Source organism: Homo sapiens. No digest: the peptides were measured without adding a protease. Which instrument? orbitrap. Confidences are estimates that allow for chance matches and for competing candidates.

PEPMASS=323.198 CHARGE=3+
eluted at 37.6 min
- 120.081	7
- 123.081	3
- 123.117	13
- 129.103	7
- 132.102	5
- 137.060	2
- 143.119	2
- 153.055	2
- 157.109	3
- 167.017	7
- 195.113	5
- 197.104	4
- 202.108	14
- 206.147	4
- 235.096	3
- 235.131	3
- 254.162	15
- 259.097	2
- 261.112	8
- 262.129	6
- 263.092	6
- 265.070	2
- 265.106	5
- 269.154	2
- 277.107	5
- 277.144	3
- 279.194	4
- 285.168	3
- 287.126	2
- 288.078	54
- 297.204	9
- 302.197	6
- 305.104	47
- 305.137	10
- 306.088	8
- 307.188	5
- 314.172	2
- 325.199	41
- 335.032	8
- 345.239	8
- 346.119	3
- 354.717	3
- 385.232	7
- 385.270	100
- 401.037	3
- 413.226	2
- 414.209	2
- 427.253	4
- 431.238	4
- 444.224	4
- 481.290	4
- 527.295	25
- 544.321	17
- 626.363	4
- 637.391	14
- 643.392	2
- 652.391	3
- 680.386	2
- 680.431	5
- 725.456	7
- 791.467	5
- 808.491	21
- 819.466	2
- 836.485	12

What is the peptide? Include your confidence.
RPAVGRAQL, 99%

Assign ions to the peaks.
m/z 132.102: y(1)
m/z 254.162: b(2)
m/z 285.168: internal GRA
m/z 297.204: a(3)
m/z 307.188: b(3)-H2O
m/z 314.172: y(3)-NH3
m/z 325.199: b(3)
m/z 354.717: b(7)++
m/z 413.226: internal GRAQ
m/z 481.290: b(5)
m/z 527.295: y(5)-NH3
m/z 544.321: y(5)
m/z 626.363: y(6)-NH3
m/z 637.391: b(6)
m/z 643.392: y(6)
m/z 808.491: a(8)
m/z 819.466: b(8)-NH3
m/z 836.485: b(8)

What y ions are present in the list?
y1, y5 and y6.

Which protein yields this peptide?
Nondiscriminating glutamyl-tRNA synthetase EARS2, mitochondrial (EARS2, Q5JPH6), residues 427 to 435.

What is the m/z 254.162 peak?
Peak at m/z 254.162, assigned b(2): the first 2 residues (RP), charge 1+.

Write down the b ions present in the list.
b2, b3, b5, b6, b7 and b8.